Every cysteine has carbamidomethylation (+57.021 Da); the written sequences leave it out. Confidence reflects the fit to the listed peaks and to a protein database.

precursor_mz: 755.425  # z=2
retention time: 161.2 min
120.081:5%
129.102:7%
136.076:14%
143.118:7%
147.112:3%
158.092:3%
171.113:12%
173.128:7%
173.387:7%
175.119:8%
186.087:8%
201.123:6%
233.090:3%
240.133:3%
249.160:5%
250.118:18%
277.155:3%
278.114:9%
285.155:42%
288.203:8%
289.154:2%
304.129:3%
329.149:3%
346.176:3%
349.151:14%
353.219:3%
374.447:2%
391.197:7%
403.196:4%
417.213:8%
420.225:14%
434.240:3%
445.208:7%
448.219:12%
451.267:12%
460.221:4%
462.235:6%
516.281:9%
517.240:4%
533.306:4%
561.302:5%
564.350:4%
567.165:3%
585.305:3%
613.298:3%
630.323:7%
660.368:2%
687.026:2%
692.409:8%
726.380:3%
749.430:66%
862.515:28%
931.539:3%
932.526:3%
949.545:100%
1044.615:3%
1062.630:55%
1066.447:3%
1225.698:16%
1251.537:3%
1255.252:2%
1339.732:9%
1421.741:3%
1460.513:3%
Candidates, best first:
1. VANYLSIGQIYLR, 99%
Mods: none; Elemental formula: C70H112N18O19; Cleavages seen: 11 of 12; Neutral mass: 1508.835 Da
Explained peaks: imm. Y = 136.08; a2 = 143.12; y1-NH3 = 158.09; b2 = 171.11; int. LS-CO = 173.13; y1 = 175.12; int. AN = 186.09; int. LS = 201.12; int. YL-CO = 249.16; int. NY-CO = 250.12; int. YL = 277.16; int. NY = 278.11; b3 = 285.16; y2 = 288.20; int. ANY = 349.15; int. NYL = 391.20; a4 = 420.23; y3-NH3 = 434.24; b4 = 448.22; y3 = 451.27; int. ANYL = 462.24; a5 = 533.31; b5 = 561.30; y4 = 564.35; b6-H2O = 630.32; y5 = 692.41; y6 = 749.43; y7 = 862.52; y8-H2O = 931.54; y8-NH3 = 932.53; y8 = 949.55; y9-H2O = 1044.62; y9 = 1062.63; y10 = 1225.70; y11 = 1339.73

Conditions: The sample: organism: human gut microbiota; material: fecal microbes (stool). The digestion used trypsin. Instrument: Orbitrap Fusion (fragmentation by HCD).